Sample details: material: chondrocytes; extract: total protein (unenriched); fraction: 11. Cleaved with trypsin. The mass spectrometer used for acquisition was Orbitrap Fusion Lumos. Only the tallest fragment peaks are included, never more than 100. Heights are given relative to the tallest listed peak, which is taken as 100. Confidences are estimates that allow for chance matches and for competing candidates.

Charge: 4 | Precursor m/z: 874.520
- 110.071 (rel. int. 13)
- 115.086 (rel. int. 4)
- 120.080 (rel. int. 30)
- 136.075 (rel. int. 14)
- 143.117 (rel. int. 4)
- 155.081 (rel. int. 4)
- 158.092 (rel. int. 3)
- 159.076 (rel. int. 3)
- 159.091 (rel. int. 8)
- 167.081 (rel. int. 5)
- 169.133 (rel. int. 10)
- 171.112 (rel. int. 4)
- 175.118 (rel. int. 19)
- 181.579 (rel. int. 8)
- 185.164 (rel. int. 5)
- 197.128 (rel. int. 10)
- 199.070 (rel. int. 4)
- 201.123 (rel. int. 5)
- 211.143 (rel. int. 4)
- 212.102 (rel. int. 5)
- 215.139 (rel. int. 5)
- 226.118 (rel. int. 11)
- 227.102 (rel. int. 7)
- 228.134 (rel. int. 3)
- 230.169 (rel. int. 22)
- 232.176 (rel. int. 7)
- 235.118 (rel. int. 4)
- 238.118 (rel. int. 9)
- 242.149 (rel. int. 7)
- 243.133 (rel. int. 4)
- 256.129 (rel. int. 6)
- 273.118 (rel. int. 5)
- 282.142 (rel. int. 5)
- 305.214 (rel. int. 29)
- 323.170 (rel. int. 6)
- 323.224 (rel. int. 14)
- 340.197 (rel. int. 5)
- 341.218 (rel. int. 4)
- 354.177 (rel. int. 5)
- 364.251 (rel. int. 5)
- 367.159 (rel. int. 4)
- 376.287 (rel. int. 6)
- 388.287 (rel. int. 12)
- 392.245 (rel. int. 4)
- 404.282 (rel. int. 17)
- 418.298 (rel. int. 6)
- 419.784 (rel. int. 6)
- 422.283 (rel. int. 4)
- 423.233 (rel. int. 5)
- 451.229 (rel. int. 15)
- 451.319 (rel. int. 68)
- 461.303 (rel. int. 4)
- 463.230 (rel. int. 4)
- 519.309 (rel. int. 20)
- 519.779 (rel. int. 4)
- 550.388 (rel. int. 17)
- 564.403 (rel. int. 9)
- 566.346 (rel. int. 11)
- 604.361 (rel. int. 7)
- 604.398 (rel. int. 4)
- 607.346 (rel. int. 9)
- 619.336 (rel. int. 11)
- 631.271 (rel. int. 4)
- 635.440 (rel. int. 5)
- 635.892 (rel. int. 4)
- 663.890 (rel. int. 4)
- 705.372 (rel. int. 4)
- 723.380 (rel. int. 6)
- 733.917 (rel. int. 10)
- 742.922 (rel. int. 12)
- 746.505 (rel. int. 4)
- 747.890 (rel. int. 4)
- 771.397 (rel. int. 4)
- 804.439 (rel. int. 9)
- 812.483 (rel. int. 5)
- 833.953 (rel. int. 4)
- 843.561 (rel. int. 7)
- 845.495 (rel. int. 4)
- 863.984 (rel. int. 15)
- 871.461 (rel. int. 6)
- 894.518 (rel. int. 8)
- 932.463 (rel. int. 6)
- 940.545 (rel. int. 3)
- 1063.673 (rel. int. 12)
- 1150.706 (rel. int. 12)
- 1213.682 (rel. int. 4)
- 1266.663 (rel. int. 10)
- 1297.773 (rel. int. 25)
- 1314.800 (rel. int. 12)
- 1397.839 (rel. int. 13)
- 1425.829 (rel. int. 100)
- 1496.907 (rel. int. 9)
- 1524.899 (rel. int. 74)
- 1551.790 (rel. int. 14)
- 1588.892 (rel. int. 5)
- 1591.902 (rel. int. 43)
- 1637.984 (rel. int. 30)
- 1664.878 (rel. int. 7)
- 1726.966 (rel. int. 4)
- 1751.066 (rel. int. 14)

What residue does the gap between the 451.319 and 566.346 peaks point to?
Gap: 115.027 | Match: aspartate (D) | Residue mass: 115.027

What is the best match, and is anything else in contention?
[TMTpro]-TK[TMTpro]PQSFQVILQLPPQQLGAVFDK[TMTpro]
How sure: near certain
Other possibilities: none

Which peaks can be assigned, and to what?
b7 = 1425.829, b8 = 1524.899, y1 = 451.319, Imm-F = 120.080, b9 = 1637.984, tag ion = 305.214, b6 = 1297.773, y13-H2O(2+) = 863.984, PPQQ internal = 451.229, b10 = 1751.066, a7 = 1397.839, b4 = 1063.673, b5 = 1150.706, y2 = 566.346, a8 = 1496.907, LGA internal = 242.149, b2(2+) = 419.784, PPQ internal = 323.170, PQQ internal = 354.177, y4 = 812.483, QVI internal = 341.218, y13-H2O = 1726.966, y6 = 940.545, GAV internal = 228.134

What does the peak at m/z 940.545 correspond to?
The ion y6 accounts for m/z 940.545: the last 6 residues (GAVFDK), charge 1+.

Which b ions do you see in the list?
b2, b4, b5, b6, b7, b8, b9 and b10.

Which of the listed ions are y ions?
y1, y2, y4 and y6.